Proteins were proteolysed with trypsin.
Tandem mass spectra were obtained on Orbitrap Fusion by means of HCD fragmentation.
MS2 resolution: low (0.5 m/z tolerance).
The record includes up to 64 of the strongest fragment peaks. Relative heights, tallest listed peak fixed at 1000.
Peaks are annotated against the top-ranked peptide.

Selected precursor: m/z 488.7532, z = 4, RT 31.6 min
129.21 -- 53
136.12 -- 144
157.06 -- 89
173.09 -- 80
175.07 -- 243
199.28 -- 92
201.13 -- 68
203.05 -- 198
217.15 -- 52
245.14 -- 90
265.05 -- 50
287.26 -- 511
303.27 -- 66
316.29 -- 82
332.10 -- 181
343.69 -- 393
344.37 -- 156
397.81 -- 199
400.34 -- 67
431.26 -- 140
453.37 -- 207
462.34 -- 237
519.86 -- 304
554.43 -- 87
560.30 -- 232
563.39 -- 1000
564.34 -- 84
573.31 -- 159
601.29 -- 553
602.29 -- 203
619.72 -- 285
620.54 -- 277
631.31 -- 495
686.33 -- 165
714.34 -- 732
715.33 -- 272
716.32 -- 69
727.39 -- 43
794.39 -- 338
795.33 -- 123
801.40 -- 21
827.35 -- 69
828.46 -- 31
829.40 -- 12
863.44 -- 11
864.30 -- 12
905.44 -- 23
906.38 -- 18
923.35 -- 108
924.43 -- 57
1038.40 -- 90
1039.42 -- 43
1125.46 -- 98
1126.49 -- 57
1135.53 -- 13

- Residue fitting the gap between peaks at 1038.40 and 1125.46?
  Between the peaks lies a gap of 87.06, matching serine (S), for which the residue mass is 87.03.

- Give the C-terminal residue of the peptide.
  R, arginine.

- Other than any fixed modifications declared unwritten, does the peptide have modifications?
  No, there is none to report.

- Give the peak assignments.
  175.07: y1 +R, 303.27: y2 +K, 431.26: y3 +Q, 560.30: y4 +E, 631.31: y5 +A, 316.29: y5^2, 794.39: y6 +Y, 397.81: y6^2, 923.35: y7 +E, 462.34: y7^2, 1038.40: y8 +D, 519.86: y8^2, 1125.46: y9 +S, 563.39: y9^2, 619.72: y10^2 +L, 203.05: b2 +AM, 601.29: b5 +REL, 714.34: b6 +L, 827.35: b7 +L, 157.06: y1-H2O, 905.44: y7-H2O, 554.43: y9-H2O^2, 573.31: a5, 686.33: a6, 136.12: Y immonium, 602.29: b5+i, 715.33: b6+i, 795.33: y6+i, 828.46: b7+i, 924.43: y7+i, 1039.42: y8+i, 1126.49: y9+i

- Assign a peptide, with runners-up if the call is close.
  AMRELLLSDEYAEQKR, 99%

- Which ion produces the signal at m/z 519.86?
  m/z 519.86 = y8^2; the last 8 residues (DEYAEQKR), charge 2+.

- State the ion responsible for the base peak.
  The ion observed at m/z 563.39 is y9^2. It represents the last 9 residues (SDEYAEQKR), charge 2+.

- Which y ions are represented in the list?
  y1, y2, y3, y4, y5, y6, y7, y8, y9 and y10.

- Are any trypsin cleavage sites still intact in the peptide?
  Missed sites: 2, after R3 and K15.